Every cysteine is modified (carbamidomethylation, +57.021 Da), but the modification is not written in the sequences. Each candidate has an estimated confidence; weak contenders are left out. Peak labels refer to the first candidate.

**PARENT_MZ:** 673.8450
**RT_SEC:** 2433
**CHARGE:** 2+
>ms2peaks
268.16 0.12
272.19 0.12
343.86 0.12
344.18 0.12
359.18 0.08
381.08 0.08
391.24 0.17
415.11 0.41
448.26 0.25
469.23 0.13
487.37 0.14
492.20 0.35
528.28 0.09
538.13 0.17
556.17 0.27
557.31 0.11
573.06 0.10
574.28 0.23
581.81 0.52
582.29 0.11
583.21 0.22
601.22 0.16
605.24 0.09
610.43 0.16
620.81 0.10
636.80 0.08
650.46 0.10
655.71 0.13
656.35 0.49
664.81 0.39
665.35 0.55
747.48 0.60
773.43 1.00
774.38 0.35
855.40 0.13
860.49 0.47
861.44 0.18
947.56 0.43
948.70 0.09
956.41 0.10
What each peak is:
y3	391.24
y4	492.20
y5	605.24
y7	773.43
y8	860.49
y9	947.56
y11 2+	581.81
b3	272.19
b5	487.37
b6	574.28
b9	855.40
b10	956.41
b5-H2O	469.23
precursor-H2O 2+	664.81
y7 13C	774.38
y8 13C	861.44
y9 13C	948.70
Possible peptides:
* ALSQSSPALTSER: 0.99
Modifications: none
Elemental formula: C55H95N17O22
Monoisotopic mass: 1345.6838 Da
Bond coverage: 8 of 12
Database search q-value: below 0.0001
Taxon: Prymnesium parvum
Neutral mass: 1345.675 Da

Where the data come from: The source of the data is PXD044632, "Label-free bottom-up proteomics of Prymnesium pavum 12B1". Species: Prymnesium parvum. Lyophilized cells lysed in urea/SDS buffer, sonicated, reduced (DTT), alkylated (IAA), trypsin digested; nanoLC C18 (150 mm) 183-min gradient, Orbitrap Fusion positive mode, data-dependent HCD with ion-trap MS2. Sample details: strain: 12B1; material: lyophilized cell pellet; extract: tryptic peptides (urea/SDS lysate). Peptides were generated by digestion with trypsin. Mass spectrometer Orbitrap Fusion, fragmentation CID. Fragment m/z values are accurate only to about 0.5.